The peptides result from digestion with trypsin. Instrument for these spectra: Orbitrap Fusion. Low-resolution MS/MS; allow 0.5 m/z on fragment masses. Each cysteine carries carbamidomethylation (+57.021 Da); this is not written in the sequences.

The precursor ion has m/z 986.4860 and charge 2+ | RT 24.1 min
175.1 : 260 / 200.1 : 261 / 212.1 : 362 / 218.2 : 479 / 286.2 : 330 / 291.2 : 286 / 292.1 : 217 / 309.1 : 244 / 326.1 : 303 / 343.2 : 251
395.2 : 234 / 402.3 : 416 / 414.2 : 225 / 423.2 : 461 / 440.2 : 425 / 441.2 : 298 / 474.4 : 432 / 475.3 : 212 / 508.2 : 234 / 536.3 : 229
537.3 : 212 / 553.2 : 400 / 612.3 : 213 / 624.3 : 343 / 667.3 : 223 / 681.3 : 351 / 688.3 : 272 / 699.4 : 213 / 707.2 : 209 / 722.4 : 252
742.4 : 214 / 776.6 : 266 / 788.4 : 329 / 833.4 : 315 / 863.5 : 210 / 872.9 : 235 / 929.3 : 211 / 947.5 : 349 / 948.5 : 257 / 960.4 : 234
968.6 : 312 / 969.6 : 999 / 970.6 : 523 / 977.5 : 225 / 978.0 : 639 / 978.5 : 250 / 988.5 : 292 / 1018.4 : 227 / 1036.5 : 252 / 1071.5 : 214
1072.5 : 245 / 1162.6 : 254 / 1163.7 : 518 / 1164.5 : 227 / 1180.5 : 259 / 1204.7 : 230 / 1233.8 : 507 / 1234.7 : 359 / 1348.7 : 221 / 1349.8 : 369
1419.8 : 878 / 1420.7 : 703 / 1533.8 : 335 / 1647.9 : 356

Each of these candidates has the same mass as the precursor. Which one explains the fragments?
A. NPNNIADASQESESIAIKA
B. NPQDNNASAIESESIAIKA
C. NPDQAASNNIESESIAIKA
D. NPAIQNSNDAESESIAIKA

Answer: A

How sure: 0.99
Annotated peaks:
200.1: y(2)-H2O
212.1: b(2)
218.2: y(2)
309.1: b(3)-NH3
326.1: b(3)
402.3: y(4)
423.2: b(4)-NH3
440.2: b(4)
474.4: y(9)^2
536.3: b(5)-NH3
553.2: b(5)
624.3: b(6)
722.4: b(7)-NH3
947.5: y(9)
948.5: y(9) isotope
977.5: precursor-H2O^2
1162.6: y(11)
1233.8: y(12)
1234.7: y(12) isotope
1348.7: y(13)
1419.8: y(14)
1420.7: y(14) isotope